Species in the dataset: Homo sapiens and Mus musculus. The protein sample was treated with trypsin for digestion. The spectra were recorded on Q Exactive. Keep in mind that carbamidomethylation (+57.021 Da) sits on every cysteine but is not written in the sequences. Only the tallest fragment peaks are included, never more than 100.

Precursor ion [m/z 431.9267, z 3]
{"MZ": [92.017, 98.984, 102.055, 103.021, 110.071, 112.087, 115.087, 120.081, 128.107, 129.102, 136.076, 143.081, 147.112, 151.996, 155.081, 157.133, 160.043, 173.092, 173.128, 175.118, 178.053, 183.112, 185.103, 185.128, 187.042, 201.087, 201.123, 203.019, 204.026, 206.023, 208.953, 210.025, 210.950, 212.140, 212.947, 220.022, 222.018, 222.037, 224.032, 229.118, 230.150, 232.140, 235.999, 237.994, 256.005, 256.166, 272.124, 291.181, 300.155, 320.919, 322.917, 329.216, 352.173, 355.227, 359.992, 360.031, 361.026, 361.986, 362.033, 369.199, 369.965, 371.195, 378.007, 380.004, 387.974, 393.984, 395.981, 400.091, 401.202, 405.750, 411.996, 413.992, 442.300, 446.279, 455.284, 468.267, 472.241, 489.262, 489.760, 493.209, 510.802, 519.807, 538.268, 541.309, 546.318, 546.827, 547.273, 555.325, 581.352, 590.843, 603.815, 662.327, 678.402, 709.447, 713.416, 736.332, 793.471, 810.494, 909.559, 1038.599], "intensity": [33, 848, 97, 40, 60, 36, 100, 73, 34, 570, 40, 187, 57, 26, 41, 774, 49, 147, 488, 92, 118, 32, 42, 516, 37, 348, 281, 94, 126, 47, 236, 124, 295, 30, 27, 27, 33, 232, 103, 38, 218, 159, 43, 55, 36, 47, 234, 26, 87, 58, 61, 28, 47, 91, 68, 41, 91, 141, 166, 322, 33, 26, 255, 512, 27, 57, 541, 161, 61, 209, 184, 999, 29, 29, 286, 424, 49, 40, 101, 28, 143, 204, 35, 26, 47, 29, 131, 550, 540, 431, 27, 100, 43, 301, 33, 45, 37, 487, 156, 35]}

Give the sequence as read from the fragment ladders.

At charge 3+, a precursor m/z of 431.9267 gives a neutral mass of 1292.758 Da.

We read the y series from the C-terminus, starting from water plus a proton (19.018):
y1 175.118: +156.100 = R
y2 232.140: +57.022 = G
y3 369.199: +137.059 = H
y4 468.267: +99.068 = V
y5 581.352: +113.085 = L/I
y6 709.447: +128.095 = K
y7 810.494: +101.047 = T
y8 909.559: +99.065 = V
y9 1038.599: +129.040 = E
From the final y ion to the full peptide (MH+): 255.17 = maybe R + V; order not shown

b ladder, read from the N-terminal end, beginning with a proton (1.007):
b2 185.128: +184.121 = maybe A + L/I; order not shown
b3 256.166: +71.038 = A
b(n) 713.416: +457.250 = an open gap

Together the steps give [184.121 Da]AEVTKLVHGR, with each open stretch written as its mass. I and L are not distinguished.

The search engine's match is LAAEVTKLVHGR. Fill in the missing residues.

Gap 184.121 -> LA (184.121)
The peptide's calculated mass is 1292.756 Da.

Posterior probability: 99%
Labelled peaks: a2 (157.133); y10^2 (555.325); y5 (581.352); b2 (185.128); y7 (810.494); y11^2 (590.843); y4 (468.267); y3 (369.199); y6 (709.447); y8^2 (455.284); AAE internal (272.124); y7^2 (405.750); y9^2 (519.807); y2 (232.140); y8 (909.559); y9-H2O^2 (510.802); immonium E (102.055); y1 (175.118); y6^2 (355.227); AEV internal (300.155); AEVT internal (401.202); immonium H (110.071); y10-H2O^2 (546.318); y3-NH3 (352.173); b3 (256.166); y3^2 (185.103); y7-NH3 (793.471); immonium R-NH3 (112.087); y9 (1038.599); b7 (713.416); y8-H2O^2 (446.279); VTKL internal (442.300); VTK internal (329.216); AAEV internal (371.195); y5^2 (291.181)